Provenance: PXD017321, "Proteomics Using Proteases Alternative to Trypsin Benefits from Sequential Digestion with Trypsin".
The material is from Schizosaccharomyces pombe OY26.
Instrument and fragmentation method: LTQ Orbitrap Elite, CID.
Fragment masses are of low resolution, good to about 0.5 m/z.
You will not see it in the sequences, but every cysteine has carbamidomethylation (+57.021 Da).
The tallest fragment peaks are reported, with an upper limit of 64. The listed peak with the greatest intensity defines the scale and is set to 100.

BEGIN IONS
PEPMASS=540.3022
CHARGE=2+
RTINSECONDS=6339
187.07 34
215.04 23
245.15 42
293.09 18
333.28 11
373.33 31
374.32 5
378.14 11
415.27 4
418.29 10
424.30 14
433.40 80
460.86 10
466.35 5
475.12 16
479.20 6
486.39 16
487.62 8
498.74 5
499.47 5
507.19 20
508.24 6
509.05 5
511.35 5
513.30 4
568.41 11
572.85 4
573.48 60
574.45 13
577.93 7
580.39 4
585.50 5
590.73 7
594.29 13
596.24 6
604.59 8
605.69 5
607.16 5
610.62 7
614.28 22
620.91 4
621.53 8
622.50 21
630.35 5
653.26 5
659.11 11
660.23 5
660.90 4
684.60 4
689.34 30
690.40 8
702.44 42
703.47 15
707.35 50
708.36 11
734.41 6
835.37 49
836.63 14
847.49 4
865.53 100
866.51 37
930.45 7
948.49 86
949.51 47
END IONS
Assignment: DVYESLKLL (confident)
Modified residues: none
Elemental formula: C50H82N10O16
Precursor error: -1.1 ppm
Explained intensity: 76%
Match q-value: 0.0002
From protein: Acetolactate synthase, mitochondrial (ilv1, P36620)
Position in protein: 422-430
Order not fixed by the main ion series: D1-V2
Peak assignments:
y7: 865.53
b8: 948.49
y7²⁺: 433.40
y5: 573.48
b6: 707.35
b7: 835.37
b8 iso1: 949.51
y6: 702.44
y2: 245.15
y7 iso1: 866.51
a2: 187.07
y3: 373.33
b6-H2O: 689.34
b2: 215.04
b4: 507.19
y4: 486.39
y6 iso1: 703.47
y7-H2O²⁺: 424.30
y5 iso1: 574.45
b5: 594.29
b3: 378.14
b6 iso1: 708.36
b7²⁺: 418.29
b6-H2O iso1: 690.40
b8-H2O: 930.45
a4: 479.20
b4 iso1: 508.24
y3 iso1: 374.32
y7-H2O: 847.49